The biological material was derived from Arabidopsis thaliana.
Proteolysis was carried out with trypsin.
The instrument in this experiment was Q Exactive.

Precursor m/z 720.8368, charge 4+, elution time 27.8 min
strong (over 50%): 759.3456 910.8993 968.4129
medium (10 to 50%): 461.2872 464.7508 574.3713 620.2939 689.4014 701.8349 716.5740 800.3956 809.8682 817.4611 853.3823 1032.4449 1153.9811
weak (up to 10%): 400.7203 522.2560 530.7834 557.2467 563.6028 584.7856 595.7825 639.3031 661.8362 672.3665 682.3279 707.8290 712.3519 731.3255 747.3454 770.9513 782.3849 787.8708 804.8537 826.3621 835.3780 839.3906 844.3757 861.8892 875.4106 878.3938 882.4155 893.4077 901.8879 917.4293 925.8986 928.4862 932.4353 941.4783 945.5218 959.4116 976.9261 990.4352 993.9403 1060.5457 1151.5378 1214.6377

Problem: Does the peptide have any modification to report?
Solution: Yes, this peptide carries cyclisation to pyroglutamate on the N-terminus.

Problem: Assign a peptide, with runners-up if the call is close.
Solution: (pyro)-QTDGDRWRGLAYDTSDDQQDITRGK [0.99]

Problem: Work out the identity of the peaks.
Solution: 400.7203 = y7-17(2+), 461.2872 = y4, 464.7508 = y8-17(2+), 522.2560 = y9-17(2+), 530.7834 = y9(2+), 574.3713 = y5, 584.7856 = b10(2+), 620.2939 = b11(2+), 672.3665 = y6-17, 682.3279 = y12(2+), 689.4014 = y6, 701.8349 = b12(2+), 716.5740 = p-17(4+), 731.3255 = b19(3+), 759.3456 = b13(2+), 809.8682 = b14(2+), 817.4611 = y7, 844.3757 = b15-18(2+), 853.3823 = b15(2+), 901.8879 = b16-18(2+), 910.8993 = b16(2+), 928.4862 = y8-17, 945.5218 = y8, 959.4116 = b17-18(2+), 968.4129 = b17(2+), 1032.4449 = b18(2+), 1060.5457 = y9, 1151.5378 = b10-17, 1153.9811 = b20(2+)